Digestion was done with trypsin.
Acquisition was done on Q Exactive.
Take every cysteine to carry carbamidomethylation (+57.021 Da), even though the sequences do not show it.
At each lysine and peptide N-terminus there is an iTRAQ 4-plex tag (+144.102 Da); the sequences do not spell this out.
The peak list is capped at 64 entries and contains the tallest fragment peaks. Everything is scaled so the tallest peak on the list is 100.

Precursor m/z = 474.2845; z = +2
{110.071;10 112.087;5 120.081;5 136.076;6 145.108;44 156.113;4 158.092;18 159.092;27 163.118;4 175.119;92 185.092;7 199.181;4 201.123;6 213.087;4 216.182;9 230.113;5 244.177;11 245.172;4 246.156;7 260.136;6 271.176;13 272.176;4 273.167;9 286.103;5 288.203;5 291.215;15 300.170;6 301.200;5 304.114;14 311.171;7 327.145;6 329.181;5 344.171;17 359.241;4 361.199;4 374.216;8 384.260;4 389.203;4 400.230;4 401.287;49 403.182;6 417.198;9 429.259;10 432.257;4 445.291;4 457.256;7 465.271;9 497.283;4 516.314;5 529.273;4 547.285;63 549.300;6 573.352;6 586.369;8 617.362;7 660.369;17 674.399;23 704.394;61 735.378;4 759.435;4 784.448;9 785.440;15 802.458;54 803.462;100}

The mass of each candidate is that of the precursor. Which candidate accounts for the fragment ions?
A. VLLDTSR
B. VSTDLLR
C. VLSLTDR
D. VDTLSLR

The peptide is VSTDLLR (B). Matched ions (b and y): 3 for A, 10 for B, 3 for C and 5 for D.

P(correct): 0.99
Annotated peaks: 112.087 (immonium R-17) | 145.108 (whole tag) | 158.092 (y1-17) | 175.119 (y1) | 216.182 (a1) | 244.177 (b1) | 271.176 (y2-17) | 286.103 (internal-STD-18) | 288.203 (y2) | 304.114 (internal-STD) | 384.260 (y3-17) | 401.287 (y3) | 417.198 (internal-STDL) | 432.257 (b3) | 516.314 (y4) | 529.273 (b4-18) | 547.285 (b4) | 617.362 (y5) | 660.369 (b5) | 704.394 (y6)